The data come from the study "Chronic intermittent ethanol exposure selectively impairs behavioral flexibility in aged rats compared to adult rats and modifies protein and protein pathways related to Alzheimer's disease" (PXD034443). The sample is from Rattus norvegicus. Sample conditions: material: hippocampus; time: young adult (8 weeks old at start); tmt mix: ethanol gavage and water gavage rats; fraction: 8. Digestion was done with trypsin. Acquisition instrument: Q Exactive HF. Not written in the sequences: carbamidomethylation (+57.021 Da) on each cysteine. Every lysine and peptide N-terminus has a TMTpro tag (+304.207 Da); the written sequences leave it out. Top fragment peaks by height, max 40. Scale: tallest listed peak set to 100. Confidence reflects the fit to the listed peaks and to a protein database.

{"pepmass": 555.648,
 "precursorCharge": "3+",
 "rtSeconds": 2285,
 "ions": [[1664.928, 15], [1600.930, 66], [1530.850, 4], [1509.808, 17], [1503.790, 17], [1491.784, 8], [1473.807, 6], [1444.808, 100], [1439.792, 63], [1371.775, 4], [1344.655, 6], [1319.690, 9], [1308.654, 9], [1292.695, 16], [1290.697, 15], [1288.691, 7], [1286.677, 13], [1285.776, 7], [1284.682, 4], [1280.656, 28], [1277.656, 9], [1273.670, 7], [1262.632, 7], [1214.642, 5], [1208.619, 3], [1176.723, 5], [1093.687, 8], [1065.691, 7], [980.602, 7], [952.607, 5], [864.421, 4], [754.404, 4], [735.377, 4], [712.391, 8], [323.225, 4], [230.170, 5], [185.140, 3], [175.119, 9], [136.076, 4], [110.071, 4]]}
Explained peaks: 136.08 -> Imm-Y | 175.12 -> y_1 | 735.38 -> y_6-CH4SO | 864.42 -> y_7-CH4SO | 952.61 -> a_3 | 980.60 -> b_3 | 1065.69 -> a_4 | 1093.69 -> b_4 | 1176.72 -> b_5-CH4SO | 1473.81 -> b_7-NH3 | 1664.93 -> precursor
Putative peptide: KENLM(ox)YSR (fairly confident, 90%)
Modified residues: oxidation on M5 | Molecular formula: C60[13C]14H123N15[15N]4O21S | Intensity explained: 14% | Backbone bonds with an ion: 3 of 7 | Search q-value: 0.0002 | From protein: G protein-regulated inducer of neurite outgrowth 1 (Gprin1, A0A8I6AJM0) | Protein positions: 200-207 | Organism: Rattus norvegicus | Stretches of unproven order: K1-N3, M5-S7